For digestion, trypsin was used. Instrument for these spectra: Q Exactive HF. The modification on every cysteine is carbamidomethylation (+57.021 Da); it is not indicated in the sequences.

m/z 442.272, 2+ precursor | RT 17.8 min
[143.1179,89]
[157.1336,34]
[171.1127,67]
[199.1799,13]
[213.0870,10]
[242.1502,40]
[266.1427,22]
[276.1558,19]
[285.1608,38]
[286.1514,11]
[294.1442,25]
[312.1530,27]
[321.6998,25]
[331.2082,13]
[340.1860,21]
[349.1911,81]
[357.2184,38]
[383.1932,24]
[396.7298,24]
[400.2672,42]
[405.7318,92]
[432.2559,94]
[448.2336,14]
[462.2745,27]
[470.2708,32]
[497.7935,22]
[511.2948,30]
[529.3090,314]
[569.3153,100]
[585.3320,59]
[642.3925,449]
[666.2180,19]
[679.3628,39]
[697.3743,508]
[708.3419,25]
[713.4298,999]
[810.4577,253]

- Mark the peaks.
  400.27: y3, 529.31: y4, 642.39: y5, 321.70: y5^2, 713.43: y6, 357.22: y6^2, 171.11: b2, 242.15: b3, 511.29: y4-18, 143.12: a2, 286.15: internal ER, 470.27: internal AIER

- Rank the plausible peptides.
  1) GLAIERPK | probable

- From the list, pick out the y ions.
  y3, y4, y5 and y6.

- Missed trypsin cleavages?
  Count: 0.

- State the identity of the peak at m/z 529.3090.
  m/z 529.3090 is due to y4, that is, the last 4 residues (ERPK), charge 1+.